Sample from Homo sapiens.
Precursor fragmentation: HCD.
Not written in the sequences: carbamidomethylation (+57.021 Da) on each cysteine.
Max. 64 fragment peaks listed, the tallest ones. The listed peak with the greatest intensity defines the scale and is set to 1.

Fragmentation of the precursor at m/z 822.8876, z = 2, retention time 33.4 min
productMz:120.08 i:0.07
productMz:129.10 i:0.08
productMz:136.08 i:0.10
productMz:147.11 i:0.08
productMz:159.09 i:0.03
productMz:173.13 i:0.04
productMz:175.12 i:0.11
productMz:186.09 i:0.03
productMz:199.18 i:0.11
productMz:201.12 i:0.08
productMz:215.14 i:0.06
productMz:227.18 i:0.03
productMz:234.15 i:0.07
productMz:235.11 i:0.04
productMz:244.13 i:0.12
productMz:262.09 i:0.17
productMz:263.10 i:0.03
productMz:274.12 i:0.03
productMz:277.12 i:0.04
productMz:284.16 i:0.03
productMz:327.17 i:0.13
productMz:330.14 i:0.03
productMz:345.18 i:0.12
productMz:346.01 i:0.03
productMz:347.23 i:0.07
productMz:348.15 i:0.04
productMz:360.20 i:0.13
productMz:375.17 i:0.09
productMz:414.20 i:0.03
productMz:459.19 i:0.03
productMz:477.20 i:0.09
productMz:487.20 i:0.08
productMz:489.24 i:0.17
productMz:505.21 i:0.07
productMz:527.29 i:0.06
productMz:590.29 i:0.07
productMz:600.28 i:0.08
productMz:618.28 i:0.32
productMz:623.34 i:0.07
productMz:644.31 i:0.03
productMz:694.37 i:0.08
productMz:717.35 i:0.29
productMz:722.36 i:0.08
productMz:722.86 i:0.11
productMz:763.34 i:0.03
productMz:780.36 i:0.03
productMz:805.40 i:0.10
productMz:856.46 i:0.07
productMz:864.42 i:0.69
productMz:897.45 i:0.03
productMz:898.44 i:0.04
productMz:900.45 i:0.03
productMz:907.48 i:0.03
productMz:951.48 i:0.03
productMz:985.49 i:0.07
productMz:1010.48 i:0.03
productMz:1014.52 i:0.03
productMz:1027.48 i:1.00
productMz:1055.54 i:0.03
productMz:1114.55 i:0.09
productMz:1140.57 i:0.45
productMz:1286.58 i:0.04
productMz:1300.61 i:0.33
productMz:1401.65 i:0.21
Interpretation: SGVTCLYFVEEGQR (prob. 99%)
Mods: only the fixed ones
Formula: C71H109N19O24S
Precursor error: -0.4 ppm
Cleavages seen: 10 of 13
Protein: tRNA (uracil-5-)-methyltransferase homolog A (TRMT2A, Q8IZ69)
Location: 361-374
Taxon: Homo sapiens
Measured neutral mass: 1643.761 Da
Order not shown by the fragments: S1-V3, G12-Q13
Fragment matches: 1027.48 -> b9 | 864.42 -> y7 | 1140.57 -> y9 | 1300.61 -> y10 | 618.28 -> b6 | 717.35 -> y6 | 1401.65 -> y11 | 489.24 -> y4 | 262.09 -> TC internal | 327.17 -> b4-H2O | 360.20 -> y3 | 244.13 -> b3 | 345.18 -> b4 | 175.12 -> y1 | 136.08 -> imm. Y | 375.17 -> TCL internal | 201.12 -> VT internal | 487.20 -> b5-H2O | 600.28 -> b6-H2O | 120.08 -> imm. F | 505.21 -> b5 | 173.13 -> VT-CO internal | 763.34 -> b7-H2O | 186.09 -> GQ internal | 274.12 -> CL internal